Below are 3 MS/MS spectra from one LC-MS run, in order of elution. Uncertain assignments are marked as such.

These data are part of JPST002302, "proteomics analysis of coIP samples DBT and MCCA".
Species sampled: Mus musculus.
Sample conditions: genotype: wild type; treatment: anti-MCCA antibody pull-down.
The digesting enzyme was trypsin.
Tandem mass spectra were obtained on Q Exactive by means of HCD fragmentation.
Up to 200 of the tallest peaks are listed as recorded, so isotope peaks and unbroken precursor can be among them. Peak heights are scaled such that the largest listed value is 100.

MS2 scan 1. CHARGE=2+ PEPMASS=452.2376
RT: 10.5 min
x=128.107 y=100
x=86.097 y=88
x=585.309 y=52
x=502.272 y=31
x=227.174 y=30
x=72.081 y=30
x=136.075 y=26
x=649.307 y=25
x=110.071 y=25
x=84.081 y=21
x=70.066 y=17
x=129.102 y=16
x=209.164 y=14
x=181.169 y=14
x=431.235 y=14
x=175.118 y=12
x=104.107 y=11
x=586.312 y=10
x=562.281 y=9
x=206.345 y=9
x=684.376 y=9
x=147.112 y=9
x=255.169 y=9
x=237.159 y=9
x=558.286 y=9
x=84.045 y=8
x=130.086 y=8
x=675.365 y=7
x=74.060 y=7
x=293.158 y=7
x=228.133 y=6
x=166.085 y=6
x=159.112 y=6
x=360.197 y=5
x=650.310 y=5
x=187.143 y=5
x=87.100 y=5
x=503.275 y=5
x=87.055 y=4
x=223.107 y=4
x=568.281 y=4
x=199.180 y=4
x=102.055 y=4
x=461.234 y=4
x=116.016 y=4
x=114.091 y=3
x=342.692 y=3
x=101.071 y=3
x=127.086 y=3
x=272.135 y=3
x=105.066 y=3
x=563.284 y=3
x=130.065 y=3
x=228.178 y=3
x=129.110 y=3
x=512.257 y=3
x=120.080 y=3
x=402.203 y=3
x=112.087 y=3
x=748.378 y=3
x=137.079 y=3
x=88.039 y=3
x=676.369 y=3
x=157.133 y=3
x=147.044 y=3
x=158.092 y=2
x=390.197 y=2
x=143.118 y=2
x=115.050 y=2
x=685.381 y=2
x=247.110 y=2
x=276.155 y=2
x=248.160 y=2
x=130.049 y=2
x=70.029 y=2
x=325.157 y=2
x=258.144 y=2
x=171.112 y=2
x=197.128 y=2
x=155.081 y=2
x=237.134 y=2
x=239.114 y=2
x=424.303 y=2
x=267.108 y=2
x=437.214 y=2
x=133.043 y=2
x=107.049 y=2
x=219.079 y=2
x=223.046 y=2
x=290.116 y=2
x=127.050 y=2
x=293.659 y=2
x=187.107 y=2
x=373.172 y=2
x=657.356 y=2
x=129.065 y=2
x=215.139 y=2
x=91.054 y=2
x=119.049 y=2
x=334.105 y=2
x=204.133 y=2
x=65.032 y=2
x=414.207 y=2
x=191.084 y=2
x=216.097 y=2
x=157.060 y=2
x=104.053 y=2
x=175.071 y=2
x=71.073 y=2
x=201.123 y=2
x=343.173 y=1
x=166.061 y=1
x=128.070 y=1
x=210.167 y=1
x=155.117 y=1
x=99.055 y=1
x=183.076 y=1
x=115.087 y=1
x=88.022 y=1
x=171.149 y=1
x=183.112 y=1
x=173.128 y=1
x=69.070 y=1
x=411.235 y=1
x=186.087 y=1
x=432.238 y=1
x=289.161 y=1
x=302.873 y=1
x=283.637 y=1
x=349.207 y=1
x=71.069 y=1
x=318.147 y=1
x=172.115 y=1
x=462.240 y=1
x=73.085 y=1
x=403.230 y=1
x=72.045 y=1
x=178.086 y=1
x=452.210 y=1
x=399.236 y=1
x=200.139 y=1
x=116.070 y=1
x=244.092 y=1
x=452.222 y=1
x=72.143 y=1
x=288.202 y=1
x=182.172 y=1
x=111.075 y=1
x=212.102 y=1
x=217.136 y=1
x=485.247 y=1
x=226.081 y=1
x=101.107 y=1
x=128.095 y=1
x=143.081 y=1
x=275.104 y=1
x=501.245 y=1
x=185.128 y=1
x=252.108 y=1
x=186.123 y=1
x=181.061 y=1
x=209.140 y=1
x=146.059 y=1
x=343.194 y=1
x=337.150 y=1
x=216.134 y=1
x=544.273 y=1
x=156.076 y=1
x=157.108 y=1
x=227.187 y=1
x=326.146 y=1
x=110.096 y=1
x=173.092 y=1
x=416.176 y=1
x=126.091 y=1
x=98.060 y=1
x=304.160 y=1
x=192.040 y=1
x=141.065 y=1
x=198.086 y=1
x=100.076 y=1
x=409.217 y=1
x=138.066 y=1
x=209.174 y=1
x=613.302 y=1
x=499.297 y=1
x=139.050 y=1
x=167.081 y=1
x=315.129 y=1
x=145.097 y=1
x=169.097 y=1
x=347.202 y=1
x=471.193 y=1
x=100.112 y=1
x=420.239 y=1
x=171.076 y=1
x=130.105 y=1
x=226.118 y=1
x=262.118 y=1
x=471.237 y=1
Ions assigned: [(175.118, "y1 +R"), (289.161, "y2 +N"), (360.197, "y3 +A"), (431.235, "y4 +A"), (502.272, "y5 +A"), (649.307, "y6 +M(ox)"), (325.157, "y6 2+"), (748.378, "y7 +V"), (255.169, "b2 +(ac)-LV"), (402.203, "b3 +M(ox)"), (544.273, "b5 +AA"), (157.108, "y1-H2O"), (158.092, "y1-NH3"), (272.135, "y2-NH3"), (343.173, "y3-NH3"), (414.207, "y4-NH3"), (485.247, "y5-NH3"), (585.309, "y6-CH4SO"), (293.158, "y6-CH4SO 2+"), (684.376, "y7-CH4SO"), (237.159, "b2-H2O"), (128.107, "a1"), (227.174, "a2"), (420.239, "p-CH4SO 2+"), (115.087, "internal AA-CO"), (143.081, "internal AA"), (186.087, "internal AN"), (191.084, "internal M(ox)A-CO"), (219.079, "internal M(ox)A"), (247.110, "internal VM(ox)"), (290.116, "internal M(ox)AA"), (318.147, "internal VM(ox)A"), (72.081, "immonium V"), (86.097, "immonium L/I"), (87.055, "immonium N"), (104.053, "immonium M"), (112.087, "immonium R-NH3"), (73.085, "immonium V isotope"), (87.100, "immonium L/I isotope"), (129.110, "a1 isotope"), (228.178, "a2 isotope"), (293.659, "y6-CH4SO 2+ isotope"), (432.238, "y4 isotope"), (503.275, "y5 isotope"), (586.312, "y6-CH4SO isotope"), (650.310, "y6 isotope"), (685.381, "y7-CH4SO isotope")]
Peptide: (ac)-LVM(ox)AAANR
Reliability: probable
Modified residues: acetylation on the N-terminus and oxidation on M3 | Formula: C37H66N12O12S | Calculated monoisotopic mass: 902.4644 Da | Intensity explained: 53% | Taxon: Mus musculus

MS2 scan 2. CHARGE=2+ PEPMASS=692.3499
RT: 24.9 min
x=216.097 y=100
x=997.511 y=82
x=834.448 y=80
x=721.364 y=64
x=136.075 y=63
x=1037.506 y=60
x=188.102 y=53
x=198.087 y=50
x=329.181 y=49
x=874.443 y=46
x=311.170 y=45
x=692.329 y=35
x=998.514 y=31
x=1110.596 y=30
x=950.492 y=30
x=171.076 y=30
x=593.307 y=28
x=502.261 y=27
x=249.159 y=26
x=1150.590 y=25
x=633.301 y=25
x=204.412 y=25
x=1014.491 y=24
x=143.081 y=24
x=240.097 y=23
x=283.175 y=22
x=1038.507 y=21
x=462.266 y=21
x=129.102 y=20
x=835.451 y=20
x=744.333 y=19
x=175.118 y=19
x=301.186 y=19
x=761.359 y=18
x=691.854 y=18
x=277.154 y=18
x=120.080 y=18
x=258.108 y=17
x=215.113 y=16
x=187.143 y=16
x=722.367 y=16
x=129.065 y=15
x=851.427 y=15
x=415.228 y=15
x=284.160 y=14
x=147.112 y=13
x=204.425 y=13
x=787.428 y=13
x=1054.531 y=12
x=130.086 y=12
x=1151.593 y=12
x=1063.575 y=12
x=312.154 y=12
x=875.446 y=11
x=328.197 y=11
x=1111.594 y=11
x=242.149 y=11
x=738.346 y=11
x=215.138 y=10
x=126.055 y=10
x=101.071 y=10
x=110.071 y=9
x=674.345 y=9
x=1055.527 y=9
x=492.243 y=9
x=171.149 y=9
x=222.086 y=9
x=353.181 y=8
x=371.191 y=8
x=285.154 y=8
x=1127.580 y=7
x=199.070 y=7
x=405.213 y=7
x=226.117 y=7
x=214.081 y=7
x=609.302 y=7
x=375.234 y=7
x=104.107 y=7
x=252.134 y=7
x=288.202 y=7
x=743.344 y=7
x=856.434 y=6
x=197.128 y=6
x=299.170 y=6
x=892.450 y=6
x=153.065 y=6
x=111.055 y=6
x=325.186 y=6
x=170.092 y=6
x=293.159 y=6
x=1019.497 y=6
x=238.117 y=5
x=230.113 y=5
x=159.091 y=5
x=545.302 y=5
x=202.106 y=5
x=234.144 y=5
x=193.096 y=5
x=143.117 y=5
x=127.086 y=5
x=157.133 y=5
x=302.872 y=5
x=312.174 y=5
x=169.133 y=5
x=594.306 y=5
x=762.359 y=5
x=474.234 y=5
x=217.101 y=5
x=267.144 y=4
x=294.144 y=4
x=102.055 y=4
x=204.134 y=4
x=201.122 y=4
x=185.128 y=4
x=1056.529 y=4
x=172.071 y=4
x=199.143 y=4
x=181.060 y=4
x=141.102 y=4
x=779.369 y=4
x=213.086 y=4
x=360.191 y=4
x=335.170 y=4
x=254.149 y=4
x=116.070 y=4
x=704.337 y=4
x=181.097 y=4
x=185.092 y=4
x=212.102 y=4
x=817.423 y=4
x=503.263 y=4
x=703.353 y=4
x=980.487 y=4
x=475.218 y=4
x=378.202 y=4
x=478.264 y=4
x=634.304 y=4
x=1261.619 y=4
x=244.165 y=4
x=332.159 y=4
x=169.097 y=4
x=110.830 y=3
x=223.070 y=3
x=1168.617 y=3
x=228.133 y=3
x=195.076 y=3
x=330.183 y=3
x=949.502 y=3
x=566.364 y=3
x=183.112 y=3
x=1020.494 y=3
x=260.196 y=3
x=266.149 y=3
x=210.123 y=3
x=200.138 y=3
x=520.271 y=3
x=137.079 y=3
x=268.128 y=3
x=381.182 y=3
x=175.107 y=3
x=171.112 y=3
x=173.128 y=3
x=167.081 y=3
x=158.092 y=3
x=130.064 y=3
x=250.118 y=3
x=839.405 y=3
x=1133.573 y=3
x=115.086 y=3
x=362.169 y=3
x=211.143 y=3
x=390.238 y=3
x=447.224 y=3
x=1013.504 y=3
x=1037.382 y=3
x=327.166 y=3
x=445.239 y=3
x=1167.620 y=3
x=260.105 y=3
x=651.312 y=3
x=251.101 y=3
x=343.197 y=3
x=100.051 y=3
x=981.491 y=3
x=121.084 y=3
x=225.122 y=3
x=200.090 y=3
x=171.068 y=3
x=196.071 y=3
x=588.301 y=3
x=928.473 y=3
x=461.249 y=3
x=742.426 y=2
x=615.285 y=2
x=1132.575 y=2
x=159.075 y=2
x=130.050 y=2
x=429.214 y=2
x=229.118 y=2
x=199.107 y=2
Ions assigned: [(175.118, "y1 +R"), (288.202, "y2 +L"), (375.234, "y3 +S"), (462.266, "y4 +S"), (593.307, "y5 +M"), (779.369, "y6 +E(cam)"), (892.450, "y7 +L"), (216.097, "b2 +NT"), (329.181, "b3 +L"), (492.243, "b4 +Y"), (158.092, "y1-NH3"), (445.239, "y4-NH3"), (761.359, "y6-H2O"), (381.182, "y6-H2O 2+"), (874.443, "y7-H2O"), (1037.506, "y8-H2O"), (1150.590, "y9-H2O"), (198.087, "b2-H2O"), (199.070, "b2-NH3"), (311.170, "b3-H2O"), (312.154, "b3-NH3"), (474.234, "b4-H2O"), (475.218, "b4-NH3"), (588.301, "b5-NH3"), (188.102, "a2"), (301.186, "a3"), (360.191, "internal TLY-H2O"), (378.202, "internal TLY"), (390.238, "internal LYL"), (136.075, "immonium Y"), (137.079, "immonium Y isotope"), (217.101, "b2 isotope"), (312.174, "b3-H2O isotope"), (330.183, "b3 isotope"), (594.306, "y5 isotope"), (762.359, "y6-H2O isotope"), (875.446, "y7-H2O isotope"), (1038.507, "y8-H2O isotope"), (1151.593, "y9-H2O isotope")]
Peptide: NTLYLE(cam)MSSLR
Reliability: favoured

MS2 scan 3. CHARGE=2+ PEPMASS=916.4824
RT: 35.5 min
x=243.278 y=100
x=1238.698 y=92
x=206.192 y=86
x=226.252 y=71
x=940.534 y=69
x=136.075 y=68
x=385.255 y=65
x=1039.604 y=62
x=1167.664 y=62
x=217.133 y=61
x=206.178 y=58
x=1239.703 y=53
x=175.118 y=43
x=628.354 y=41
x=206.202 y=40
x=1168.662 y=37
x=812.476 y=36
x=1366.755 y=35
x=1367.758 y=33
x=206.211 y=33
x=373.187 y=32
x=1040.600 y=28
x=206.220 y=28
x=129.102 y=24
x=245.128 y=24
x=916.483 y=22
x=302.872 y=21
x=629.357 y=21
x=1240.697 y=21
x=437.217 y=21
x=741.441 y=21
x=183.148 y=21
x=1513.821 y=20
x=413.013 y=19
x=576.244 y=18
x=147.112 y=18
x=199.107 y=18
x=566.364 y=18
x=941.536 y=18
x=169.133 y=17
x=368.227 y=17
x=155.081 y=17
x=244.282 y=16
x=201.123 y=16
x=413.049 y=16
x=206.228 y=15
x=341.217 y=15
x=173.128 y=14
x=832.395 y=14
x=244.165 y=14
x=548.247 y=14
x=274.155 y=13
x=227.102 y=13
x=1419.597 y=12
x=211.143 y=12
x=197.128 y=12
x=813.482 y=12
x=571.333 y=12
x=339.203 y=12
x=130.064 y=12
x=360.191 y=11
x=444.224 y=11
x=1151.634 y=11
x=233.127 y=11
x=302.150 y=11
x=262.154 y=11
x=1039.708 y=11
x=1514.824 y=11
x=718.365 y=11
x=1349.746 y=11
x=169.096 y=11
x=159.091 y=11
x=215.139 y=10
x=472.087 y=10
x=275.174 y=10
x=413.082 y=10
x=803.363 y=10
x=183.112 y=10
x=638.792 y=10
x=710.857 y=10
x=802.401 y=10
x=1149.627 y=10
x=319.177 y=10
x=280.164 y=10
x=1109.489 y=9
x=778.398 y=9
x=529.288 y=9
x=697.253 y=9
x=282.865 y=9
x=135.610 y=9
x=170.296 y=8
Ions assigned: [(175.118, "y1 +R"), (385.255, "y3 +PL"), (571.333, "y4 +W"), (628.354, "y5 +G"), (741.441, "y6 +L"), (812.476, "y7 +A"), (940.534, "y8 +Q"), (1039.604, "y9 +V"), (1167.664, "y10 +Q"), (1238.698, "y11 +A"), (1366.755, "y12 +Q"), (1513.821, "y13 +F"), (368.227, "y3-NH3"), (576.244, "b5-NH3"), (302.150, "internal GPF"), (373.187, "internal PFQ"), (444.224, "internal PFQA"), (136.075, "immonium Y"), (159.091, "immonium W"), (629.357, "y5 isotope"), (813.482, "y7 isotope"), (941.536, "y8 isotope"), (1040.600, "y9 isotope"), (1168.662, "y10 isotope"), (1239.703, "y11 isotope"), (1240.697, "y11 2nd isotope"), (1367.758, "y12 isotope"), (1514.824, "y13 isotope")]
Peptide: YGPFQAQVQALGWPLR as its M+1 isotope
Reliability: secure
Modified residues: none | Formula: C87H127N23O21 | Calculated monoisotopic mass: 1829.9577 Da | Intensity explained: 44% | Taxon: Mus musculus